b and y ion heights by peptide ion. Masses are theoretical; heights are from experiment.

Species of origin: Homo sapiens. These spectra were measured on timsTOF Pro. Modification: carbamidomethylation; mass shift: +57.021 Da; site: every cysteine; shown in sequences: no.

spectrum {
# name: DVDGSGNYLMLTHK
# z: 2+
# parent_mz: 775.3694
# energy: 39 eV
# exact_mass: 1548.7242
m/z	relative abundance	Ion
284.17	40	y2
330.13	80	b3
385.22	100	y3
387.15	45	b4
498.30	73	y4
531.20	18	b6
629.34	49	y5
645.25	65	b7
742.43	60	y6
808.31	39	b8
905.49	14	y7
921.39	39	b9
1019.53	45	y8
1076.56	75	y9
1335.64	34	y12
}

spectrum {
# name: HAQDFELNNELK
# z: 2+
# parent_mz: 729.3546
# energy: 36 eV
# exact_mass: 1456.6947
m/z	relative abundance	Ion
452.19	68	b4
599.26	100	b5
617.33	84	y5
728.30	57	b6
730.41	76	y6
859.45	58	y7
}

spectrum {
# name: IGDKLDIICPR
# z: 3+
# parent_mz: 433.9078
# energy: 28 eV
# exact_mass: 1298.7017
m/z	relative abundance	Ion
272.17	85	y2
414.23	44	b4
432.20	59	y3
527.32	82	b5
545.29	47	y4
565.31	59	y9 2+
593.82	56	y10 2+
642.35	90	b6
658.37	100	y5
755.43	46	b7
773.40	49	y6
868.51	25	b8
886.48	75	y7
}

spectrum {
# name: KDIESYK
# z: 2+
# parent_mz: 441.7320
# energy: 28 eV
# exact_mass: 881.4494
m/z	relative abundance	Ion
310.18	45	y2
397.21	100	y3
486.26	40	b4
526.25	97	y4
573.29	39	b5
639.33	33	y5
736.35	35	b6
754.36	66	y6
}

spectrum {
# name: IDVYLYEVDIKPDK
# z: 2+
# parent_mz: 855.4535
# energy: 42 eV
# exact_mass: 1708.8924
m/z	relative abundance	Ion
328.19	61	b3
359.19	76	y3
491.25	50	b4
604.33	36	b5
715.40	86	y6
814.47	74	y7
943.51	54	y8
1106.57	100	y9
1219.66	97	y10
1382.72	85	y11
}

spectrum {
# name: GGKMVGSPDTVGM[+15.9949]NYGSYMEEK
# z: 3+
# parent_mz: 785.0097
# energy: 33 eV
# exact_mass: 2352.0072
m/z	relative abundance	Ion
515.26	26	b11 2+
617.28	87	b13 2+
617.31	66	b7
762.82	100	y13 2+
784.35	70	b16 2+
786.33	96	y6
843.36	47	y7
990.42	93	y18 2+
1006.42	70	y8
1055.94	78	y19 2+
1120.46	91	y9
}

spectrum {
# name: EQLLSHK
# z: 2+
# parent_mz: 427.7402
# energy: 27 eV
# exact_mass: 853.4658
m/z	relative abundance	Ion
284.17	76	y2
371.19	88	b3
371.20	74	y3
484.28	100	b4
484.29	64	y4
597.37	71	y5
}

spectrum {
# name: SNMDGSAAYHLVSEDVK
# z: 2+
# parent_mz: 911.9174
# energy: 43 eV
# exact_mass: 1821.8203
m/z	relative abundance	Ion
448.15	82	b4
577.28	86	y5
592.20	32	b6
663.24	100	b7
676.35	53	y6
734.28	56	b8
789.44	39	y7
897.34	97	b9
926.49	48	y8
1034.40	10	b10
1089.56	53	y9
1160.59	45	y10
1231.63	53	y11
1246.55	28	b12
1318.66	8	y12
1577.65	45	b15
}

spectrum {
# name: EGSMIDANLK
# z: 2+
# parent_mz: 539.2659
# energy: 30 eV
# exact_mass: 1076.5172
m/z	relative abundance	Ion
274.10	78	b3
374.24	62	y3
518.23	86	b5
560.30	58	y5
673.39	100	y6
804.43	39	y7
891.46	62	y8
}

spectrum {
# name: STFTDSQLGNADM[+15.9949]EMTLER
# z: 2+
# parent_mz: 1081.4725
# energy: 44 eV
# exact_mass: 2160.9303
m/z	relative abundance	Ion
417.25	100	y3
518.29	83	y4
552.23	93	b5
639.26	76	b6
649.33	73	y5
767.32	57	b7
880.40	50	b8
937.43	34	b9
1040.44	70	y8
1051.47	63	b10
1111.48	57	y9
1282.54	53	y11
1395.62	28	y12
}

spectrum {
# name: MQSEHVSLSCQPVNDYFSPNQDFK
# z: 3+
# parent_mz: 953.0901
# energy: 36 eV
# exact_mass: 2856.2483
m/z	relative abundance	Ion
294.18	45	y2
644.28	55	b11 2+
742.34	59	b13 2+
748.36	65	y6
799.36	100	b14 2+
835.39	40	y7
856.87	52	b15 2+
982.46	28	y8
1145.53	44	y9
1159.49	47	b10
1260.55	88	y10
1287.55	23	b11
}